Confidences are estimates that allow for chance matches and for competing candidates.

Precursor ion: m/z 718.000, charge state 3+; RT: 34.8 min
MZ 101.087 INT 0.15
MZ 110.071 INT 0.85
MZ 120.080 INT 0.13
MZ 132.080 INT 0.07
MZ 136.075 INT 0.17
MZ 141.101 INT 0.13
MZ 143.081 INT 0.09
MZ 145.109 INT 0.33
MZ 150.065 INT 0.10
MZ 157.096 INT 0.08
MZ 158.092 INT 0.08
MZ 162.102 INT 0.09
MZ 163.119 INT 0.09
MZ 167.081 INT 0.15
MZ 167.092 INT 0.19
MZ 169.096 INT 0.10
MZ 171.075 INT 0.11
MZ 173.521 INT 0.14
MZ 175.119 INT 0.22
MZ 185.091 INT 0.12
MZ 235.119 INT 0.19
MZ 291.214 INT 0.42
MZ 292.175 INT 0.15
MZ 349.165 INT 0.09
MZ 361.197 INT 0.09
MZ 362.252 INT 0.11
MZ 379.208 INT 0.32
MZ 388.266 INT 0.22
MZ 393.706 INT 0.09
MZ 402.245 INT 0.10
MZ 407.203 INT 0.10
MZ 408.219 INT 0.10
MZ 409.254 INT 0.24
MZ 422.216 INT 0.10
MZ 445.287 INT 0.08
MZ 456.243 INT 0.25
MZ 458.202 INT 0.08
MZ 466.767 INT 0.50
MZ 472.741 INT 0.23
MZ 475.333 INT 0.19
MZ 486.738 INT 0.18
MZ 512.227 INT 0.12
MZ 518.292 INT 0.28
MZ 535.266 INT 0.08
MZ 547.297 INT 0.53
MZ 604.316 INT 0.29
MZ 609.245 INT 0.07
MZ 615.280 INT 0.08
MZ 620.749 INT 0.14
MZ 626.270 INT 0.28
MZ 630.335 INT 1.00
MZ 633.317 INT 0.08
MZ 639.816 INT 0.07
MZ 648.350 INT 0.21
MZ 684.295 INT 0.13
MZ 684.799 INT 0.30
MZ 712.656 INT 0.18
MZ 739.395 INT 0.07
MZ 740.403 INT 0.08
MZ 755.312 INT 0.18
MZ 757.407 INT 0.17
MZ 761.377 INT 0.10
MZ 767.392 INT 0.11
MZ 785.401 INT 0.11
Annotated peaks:
110.071 → immonium H
120.080 → immonium F
136.075 → immonium Y
141.101 → int(PA-CO)
145.109 → intact tag
157.096 → int(SP-CO)
158.092 → y1-NH3
167.081 → int(SP-H2O)
169.096 → int(PA)
175.119 → y1
185.091 → int(SP)
235.119 → int(HP)
292.175 → b1
349.165 → y2
361.197 → b2-H2O
379.208 → b2
407.203 → int(PATH)
512.227 → y3
547.297 → b4
609.245 → y4-NH3
626.270 → y4
630.335 → b5-H2O
648.350 → b5
684.295 → y11++
755.312 → y5
757.407 → a6
767.392 → b6-H2O
785.401 → b6
Matches:
#1 (itraq4)-FSPATHPSEGLEENYC(pam)R (0.90)
PTMs: an iTRAQ 4-plex tag on the N-terminus and propionamide on C16
Monoisotopic mass: 2150.9813 Da
Matched intensity: 52%
Measured neutral mass: 2150.978 Da

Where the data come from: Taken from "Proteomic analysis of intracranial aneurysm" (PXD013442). Taxonomy: Homo sapiens. Conditions of this sample: material: brain vessel tissue; groups in itraq mix: control and three intracranial aneurysm subgroups (pooled). Digestion of the proteins employed trypsin. Fragmentation: HCD; instrument: LTQ Orbitrap.